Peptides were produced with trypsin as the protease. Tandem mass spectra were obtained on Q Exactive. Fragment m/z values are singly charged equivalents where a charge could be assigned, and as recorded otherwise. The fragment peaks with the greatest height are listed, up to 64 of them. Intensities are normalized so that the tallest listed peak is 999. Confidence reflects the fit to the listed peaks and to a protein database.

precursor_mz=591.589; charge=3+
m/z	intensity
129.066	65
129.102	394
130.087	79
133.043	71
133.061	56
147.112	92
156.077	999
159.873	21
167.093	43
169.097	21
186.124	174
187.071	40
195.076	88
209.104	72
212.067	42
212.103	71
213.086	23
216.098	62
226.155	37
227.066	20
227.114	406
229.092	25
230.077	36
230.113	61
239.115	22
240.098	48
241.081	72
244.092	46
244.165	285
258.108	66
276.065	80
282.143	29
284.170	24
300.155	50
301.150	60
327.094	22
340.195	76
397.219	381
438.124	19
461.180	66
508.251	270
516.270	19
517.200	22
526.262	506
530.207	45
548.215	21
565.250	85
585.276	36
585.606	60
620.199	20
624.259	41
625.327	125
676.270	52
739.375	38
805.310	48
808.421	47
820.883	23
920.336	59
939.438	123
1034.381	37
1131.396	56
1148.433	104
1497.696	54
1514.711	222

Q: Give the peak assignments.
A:
* 156.077 = y1
* 227.114 = y2
* 340.195 = y3
* 397.219 = y4
* 526.262 = y5
* 625.327 = y6
* 739.375 = y7
* 186.124 = b2
* 301.150 = b3
* 461.180 = b4
* 548.215 = b5
* 676.270 = b6
* 805.310 = b7
* 920.336 = b8
* 1034.381 = b9
* 1148.433 = b10
* 624.259 = b11²⁺
* 209.104 = y2-H2O
* 508.251 = y5-H2O
* 169.097 = b2-NH3
* 530.207 = b5-H2O
* 1131.396 = b10-NH3
* 187.071 = EG internal
* 216.098 = SQ internal
* 229.092 = NN internal
* 230.077 = DN internal
* 230.113 = QE-CO internal
* 240.098 = QE-H2O internal
* 258.108 = QE internal
* 276.065 = DC(cam) internal
* 282.143 = EGL-H2O internal
* 300.155 = EGL internal
* 133.043 = immonium C(cam)

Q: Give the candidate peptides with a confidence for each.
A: GKDC(cam)SQEDNNVEGLAH
Match probability: 99%

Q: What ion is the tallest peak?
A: m/z 156.077 is assigned as y1, that is, the last residue (H), charge 1+.